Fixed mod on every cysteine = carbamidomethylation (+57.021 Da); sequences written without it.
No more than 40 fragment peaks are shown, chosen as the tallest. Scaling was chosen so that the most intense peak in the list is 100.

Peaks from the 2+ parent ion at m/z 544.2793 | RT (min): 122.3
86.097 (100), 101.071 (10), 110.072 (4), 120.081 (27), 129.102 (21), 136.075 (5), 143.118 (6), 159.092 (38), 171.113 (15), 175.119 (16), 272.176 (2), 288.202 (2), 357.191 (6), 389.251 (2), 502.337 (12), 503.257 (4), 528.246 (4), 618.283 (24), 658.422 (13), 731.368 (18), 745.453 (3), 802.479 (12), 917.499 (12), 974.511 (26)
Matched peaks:
- 86.097: immonium L/I
- 101.071: immonium Q
- 143.118: a2+
- 159.092: immonium W
- 171.113: b2+
- 175.119: y1+
- 357.191: b3+
- 503.257: y4+
- 618.283: y5+
- 731.368: y6+
Best hit: LGWIDQAER
Confidence: 99%
Alternative assignments: n/a
PTMs: none | Explained intensity: 62% | Bonds covered: 5 of 8 | Protein match: 3-dehydroquinate synthase (aroB, Q88CV2) | Position in protein: 280-288 | Neutral mass: 1086.544 Da

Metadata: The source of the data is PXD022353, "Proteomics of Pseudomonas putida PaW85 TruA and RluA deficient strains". Species of origin: Pseudomonas putida KT2440. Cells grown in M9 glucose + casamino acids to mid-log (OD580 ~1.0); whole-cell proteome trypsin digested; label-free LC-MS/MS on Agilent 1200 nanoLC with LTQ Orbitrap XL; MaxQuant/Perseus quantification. Sample details: strain: PaW85 (KT2440 isogenic); material: whole cells; genotype: truA deletion; medium: M9 glucose + casamino acids; time: mid-log phase. Enzymatic digestion was performed using trypsin. Analysis was carried out on LTQ Orbitrap XL.